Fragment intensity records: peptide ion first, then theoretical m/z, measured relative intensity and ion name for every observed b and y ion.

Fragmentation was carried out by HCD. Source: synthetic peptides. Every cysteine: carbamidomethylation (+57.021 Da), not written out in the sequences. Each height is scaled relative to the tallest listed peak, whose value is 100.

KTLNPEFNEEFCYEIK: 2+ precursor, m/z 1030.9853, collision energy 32
m/z: 260.197 height: 100 annotation: y2
m/z: 147.113 height: 81 annotation: y1
m/z: 1604.694 height: 70 annotation: y12
m/z: 552.303 height: 58 annotation: y4
m/z: 343.234 height: 57 annotation: b3
m/z: 859.402 height: 48 annotation: y6
m/z: 712.333 height: 45 annotation: y5
m/z: 457.277 height: 45 annotation: b4
m/z: 1231.530 height: 44 annotation: y9
m/z: 988.444 height: 37 annotation: y7
m/z: 389.239 height: 31 annotation: y3
m/z: 230.150 height: 26 annotation: b2
m/z: 1202.569 height: 24 annotation: b10
m/z: 830.441 height: 24 annotation: b7
m/z: 1349.637 height: 19 annotation: b11
m/z: 683.372 height: 19 annotation: b6
m/z: 1117.487 height: 14 annotation: y8
m/z: 554.330 height: 13 annotation: b5
m/z: 675.322 height: 9 annotation: b11++

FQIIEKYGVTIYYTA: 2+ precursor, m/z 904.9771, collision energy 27
m/z: 276.134 height: 100 annotation: b2
m/z: 389.218 height: 52 annotation: b3
m/z: 191.103 height: 50 annotation: y2
m/z: 1292.725 height: 37 annotation: b11
m/z: 1078.593 height: 27 annotation: b9
m/z: 646.866 height: 24 annotation: b11++
m/z: 1455.788 height: 23 annotation: b12
m/z: 1179.641 height: 22 annotation: b10
m/z: 354.166 height: 22 annotation: y3
m/z: 922.503 height: 22 annotation: b7
m/z: 631.345 height: 21 annotation: b5
m/z: 860.453 height: 20 annotation: b14++
m/z: 590.324 height: 18 annotation: b10++
m/z: 502.302 height: 15 annotation: b4
m/z: 887.451 height: 13 annotation: y8
m/z: 728.398 height: 11 annotation: b12++
m/z: 517.229 height: 10 annotation: y4
m/z: 1618.852 height: 8 annotation: b13

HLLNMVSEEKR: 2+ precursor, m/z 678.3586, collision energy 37
m/z: 1105.567 height: 100 annotation: y9
m/z: 251.150 height: 84 annotation: b2
m/z: 175.119 height: 76 annotation: y1
m/z: 992.483 height: 44 annotation: y8
m/z: 303.214 height: 30 annotation: y2
m/z: 1218.651 height: 24 annotation: y10
m/z: 648.331 height: 19 annotation: y5
m/z: 747.400 height: 17 annotation: y6
m/z: 432.257 height: 9 annotation: y3
m/z: 878.440 height: 8 annotation: y7
m/z: 364.234 height: 7 annotation: b3
m/z: 478.277 height: 7 annotation: b4